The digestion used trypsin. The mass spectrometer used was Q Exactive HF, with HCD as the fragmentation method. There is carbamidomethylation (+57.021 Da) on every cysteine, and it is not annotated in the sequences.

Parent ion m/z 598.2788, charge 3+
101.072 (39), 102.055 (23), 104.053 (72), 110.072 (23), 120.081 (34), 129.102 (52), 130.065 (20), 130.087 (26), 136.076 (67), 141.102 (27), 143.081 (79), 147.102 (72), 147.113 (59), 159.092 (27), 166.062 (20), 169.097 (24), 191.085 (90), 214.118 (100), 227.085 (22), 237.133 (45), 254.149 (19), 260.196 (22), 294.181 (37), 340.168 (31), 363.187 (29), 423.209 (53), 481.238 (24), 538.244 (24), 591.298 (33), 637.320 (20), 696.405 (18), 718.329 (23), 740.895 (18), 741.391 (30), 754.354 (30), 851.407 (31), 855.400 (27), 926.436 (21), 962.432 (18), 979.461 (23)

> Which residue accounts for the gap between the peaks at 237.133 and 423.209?
Difference 186.076, in line with tryptophan (W) (residue mass 186.079).

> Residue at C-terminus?
It is lysine (K).

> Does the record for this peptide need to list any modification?
Negative.

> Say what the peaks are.
Imm-E at 102.055, Imm-M at 104.053, Imm-H at 110.072, y1-H2O at 129.102, y1-NH3 at 130.087, Imm-Y at 136.076, y1 at 147.113, Imm-W at 159.092, b2 at 237.133, y3 at 363.187, b3 at 423.209, y5 at 591.298, b6-H2O at 718.329, y6 at 754.354, y7 at 855.400, y8 at 926.436

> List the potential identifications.
VHWPESMATYDITDK
ID confidence: almost certain

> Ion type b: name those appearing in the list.
b2 and b3.

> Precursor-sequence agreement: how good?
That is an error of +0.4 ppm, since the calculated m/z is 598.2785.

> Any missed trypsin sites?
No.